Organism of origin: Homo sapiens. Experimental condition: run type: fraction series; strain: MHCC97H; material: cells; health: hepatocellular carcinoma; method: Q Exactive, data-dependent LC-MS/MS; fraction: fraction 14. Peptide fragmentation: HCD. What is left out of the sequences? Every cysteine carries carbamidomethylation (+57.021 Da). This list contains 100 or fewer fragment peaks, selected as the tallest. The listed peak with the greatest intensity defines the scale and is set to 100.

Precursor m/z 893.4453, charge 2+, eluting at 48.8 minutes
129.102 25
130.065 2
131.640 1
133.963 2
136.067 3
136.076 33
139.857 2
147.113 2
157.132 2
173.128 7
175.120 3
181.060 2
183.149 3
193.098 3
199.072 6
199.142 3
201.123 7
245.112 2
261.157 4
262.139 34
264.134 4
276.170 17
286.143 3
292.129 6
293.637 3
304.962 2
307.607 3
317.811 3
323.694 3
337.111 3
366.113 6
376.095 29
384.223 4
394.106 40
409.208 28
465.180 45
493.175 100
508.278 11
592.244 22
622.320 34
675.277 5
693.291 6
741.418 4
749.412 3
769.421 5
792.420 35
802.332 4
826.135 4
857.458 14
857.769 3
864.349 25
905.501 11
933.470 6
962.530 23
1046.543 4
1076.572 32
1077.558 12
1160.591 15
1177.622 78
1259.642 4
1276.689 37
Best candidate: CSYVVTNGLGINVFKD (confidence 0.99)
PTMs: only the fixed ones
Molecular formula: C79H124N20O25S
Calculated mass: 1784.8767 Da
Precursor mass error: -0.4 ppm
Matched intensity: 52%
Peak identities: 136.076 immonium Y, 173.128 internal VT-CO, 199.142 internal VV, 201.123 internal VT, 245.112 y2-NH3, 262.139 y2, 276.170 internal FK, 384.223 internal GINV, 409.208 y3, 508.278 y4, 622.320 y5, 792.420 y7, 864.349 b8-NH3, 905.501 y8, 962.530 y9, 1076.572 y10, 1160.591 y11-NH3, 1177.622 y11, 1276.689 y12